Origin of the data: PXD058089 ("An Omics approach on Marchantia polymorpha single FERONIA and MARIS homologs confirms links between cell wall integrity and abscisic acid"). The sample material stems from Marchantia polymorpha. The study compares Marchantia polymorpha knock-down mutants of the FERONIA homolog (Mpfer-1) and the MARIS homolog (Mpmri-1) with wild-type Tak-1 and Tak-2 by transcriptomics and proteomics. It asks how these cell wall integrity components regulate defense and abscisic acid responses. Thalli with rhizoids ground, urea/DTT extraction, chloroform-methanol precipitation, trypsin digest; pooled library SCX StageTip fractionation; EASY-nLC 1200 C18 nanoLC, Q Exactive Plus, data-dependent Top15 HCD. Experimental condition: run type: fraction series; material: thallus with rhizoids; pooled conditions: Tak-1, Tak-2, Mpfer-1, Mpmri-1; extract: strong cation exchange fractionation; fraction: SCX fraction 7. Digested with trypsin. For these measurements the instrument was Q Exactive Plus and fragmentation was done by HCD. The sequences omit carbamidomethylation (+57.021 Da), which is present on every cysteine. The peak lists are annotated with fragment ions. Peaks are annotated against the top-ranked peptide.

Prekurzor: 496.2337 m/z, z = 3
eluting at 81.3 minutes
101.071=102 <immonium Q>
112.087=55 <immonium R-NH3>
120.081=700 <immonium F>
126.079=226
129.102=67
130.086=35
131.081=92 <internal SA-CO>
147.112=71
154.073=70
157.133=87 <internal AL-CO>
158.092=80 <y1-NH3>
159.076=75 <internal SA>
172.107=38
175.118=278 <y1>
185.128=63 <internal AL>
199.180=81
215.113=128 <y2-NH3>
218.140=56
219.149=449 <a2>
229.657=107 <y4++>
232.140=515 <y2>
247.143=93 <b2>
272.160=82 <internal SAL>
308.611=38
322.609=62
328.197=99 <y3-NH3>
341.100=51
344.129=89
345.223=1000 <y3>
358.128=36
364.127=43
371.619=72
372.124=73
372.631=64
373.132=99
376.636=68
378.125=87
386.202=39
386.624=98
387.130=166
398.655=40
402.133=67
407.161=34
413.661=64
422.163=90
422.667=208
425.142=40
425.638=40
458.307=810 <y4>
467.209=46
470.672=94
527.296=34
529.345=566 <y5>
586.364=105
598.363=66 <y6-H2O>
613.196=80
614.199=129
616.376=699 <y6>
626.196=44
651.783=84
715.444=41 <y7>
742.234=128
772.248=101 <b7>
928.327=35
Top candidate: FVQAGSEVSALLGR with an iron(III) ion in place of three protons (+52.911 Da); the site is not settled - 0.90
Source protein: ATP synthase subunit beta, chloroplastic (atpB, P06284)
Residues: 276-289
Observed mass: 1485.679 Da